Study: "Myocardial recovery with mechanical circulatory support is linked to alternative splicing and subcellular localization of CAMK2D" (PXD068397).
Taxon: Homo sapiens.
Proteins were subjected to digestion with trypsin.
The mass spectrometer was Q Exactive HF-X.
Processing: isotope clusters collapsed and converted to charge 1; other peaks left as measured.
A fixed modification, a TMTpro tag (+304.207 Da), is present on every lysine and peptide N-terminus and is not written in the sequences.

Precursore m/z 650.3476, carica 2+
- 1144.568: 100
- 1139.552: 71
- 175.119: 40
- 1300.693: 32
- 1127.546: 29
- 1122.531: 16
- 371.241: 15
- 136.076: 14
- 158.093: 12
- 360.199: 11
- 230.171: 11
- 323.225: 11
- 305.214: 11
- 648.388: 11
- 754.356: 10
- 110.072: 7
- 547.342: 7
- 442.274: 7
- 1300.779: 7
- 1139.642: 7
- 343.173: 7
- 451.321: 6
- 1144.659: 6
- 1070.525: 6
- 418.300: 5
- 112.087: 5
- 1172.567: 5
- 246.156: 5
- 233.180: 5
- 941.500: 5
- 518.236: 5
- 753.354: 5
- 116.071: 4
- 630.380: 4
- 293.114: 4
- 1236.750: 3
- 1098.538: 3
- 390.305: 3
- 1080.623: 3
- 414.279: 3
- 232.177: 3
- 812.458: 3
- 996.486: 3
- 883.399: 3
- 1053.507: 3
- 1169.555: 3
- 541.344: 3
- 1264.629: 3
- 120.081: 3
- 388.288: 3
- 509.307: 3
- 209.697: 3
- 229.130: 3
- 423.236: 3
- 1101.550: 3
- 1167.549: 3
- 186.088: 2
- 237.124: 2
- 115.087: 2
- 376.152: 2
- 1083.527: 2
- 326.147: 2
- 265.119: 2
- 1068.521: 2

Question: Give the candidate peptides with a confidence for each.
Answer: LETYENAR
Posterior probability: 0.99

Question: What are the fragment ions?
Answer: {"imm. R-17": 112.087, "imm. Y": 136.076, "y1-17": 158.093, "y1": 175.119, "y2-17": 229.130, "y2": 246.156, "cleaved tag": 305.214, "y3-17": 343.173, "y3": 360.199, "a1": 390.305, "b1": 418.300, "b2": 547.342, "b3-18": 630.380, "b3": 648.388, "y6": 753.354}

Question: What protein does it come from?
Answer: Pre-mRNA-processing factor 6 (PRPF6, O94906), residues 443 to 450.